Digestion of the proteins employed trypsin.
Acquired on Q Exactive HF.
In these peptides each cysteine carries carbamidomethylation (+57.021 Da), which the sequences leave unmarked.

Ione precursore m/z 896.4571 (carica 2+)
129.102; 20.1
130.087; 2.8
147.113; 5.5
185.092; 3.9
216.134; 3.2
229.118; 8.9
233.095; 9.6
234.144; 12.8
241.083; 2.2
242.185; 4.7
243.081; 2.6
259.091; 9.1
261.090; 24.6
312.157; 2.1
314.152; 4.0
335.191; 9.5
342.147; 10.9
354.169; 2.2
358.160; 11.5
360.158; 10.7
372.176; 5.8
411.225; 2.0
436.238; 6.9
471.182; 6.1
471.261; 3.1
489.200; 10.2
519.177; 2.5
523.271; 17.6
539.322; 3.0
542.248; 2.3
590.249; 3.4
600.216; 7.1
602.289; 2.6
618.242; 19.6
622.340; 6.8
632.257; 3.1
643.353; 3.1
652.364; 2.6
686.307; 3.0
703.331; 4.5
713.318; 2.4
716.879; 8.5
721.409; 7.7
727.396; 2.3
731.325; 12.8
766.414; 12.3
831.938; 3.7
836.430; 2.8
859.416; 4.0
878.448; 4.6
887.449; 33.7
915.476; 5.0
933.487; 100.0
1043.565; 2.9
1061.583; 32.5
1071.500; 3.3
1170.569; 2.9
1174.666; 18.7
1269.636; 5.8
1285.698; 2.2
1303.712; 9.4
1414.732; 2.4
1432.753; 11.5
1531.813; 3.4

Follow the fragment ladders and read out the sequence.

Neutral precursor mass: 1790.900 Da, from m/z 896.4571 at charge 2+.

y-ion series, C-terminus onward, starting at 19.018 (water plus a proton):
y1 147.113: +128.095 = K
y2 234.144: +87.031 = S
y3 335.191: +101.047 = T
y4 436.238: +101.047 = T
y5 523.271: +87.033 = S
y6 622.340: +99.069 = V
y7 721.409: +99.069 = V
y8 836.430: +115.021 = D
y9 933.487: +97.057 = P
y10 1061.583: +128.096 = K
y11 1174.666: +113.083 = L/I
y12 1303.712: +129.046 = E
y13 1432.753: +129.041 = E
y14 1531.813: +99.060 = V
Between the last y ion and the whole peptide (MH+): 260.09 = possibly E + M

With a proton (1.007) as the starting point, the b ladder from the N-terminus reads:
b2 261.090: +260.083 = possibly E + M
b3 360.158: +99.068 = V
b4 489.200: +129.042 = E
b5 618.242: +129.042 = E
b6 731.325: +113.083 = L/I
b7 859.416: +128.091 = K
b9 1071.500: +212.084 = possibly D + P
b10 1170.569: +99.069 = V
b11 1269.636: +99.067 = V

These steps get as far as {260.083}VEELKPDVVSTTSK, leaving the gaps open. L stands for leucine or isoleucine, which have the same mass.

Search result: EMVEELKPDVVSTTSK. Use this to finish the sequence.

260.083 Da is EM, whose residues add up to 260.083.
Total: 1790.897 Da calculated, 1790.900 Da from the precursor.

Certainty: high
Fragment ions:
147.113 y1
234.144 y2
335.191 y3
436.238 y4
523.271 y5
622.340 y6
721.409 y7
836.430 y8
933.487 y9
1061.583 y10
1174.666 y11
1303.712 y12
652.364 y12^2+
1432.753 y13
716.879 y13^2+
1531.813 y14
766.414 y14^2+
831.938 y15^2+
261.090 b2
360.158 b3
489.200 b4
618.242 b5
731.325 b6
859.416 b7
1071.500 b9
1170.569 b10
1269.636 b11
129.102 y1-H2O
130.087 y1-NH3
216.134 y2-H2O
915.476 y9-H2O
1043.565 y10-H2O
1285.698 y12-H2O
643.353 y12-H2O^2+
1414.732 y13-H2O
243.081 b2-H2O
342.147 b3-H2O
713.318 b6-H2O
233.095 a2
590.249 a5
703.331 a6
887.449 p-H2O^2+
229.118 int(VE)
241.083 int(EE-H2O)
242.185 int(LK)
259.091 int(EE)
312.157 int(PDV)
358.160 int(VEE)
372.176 int(EEL)
411.225 int(PDVV)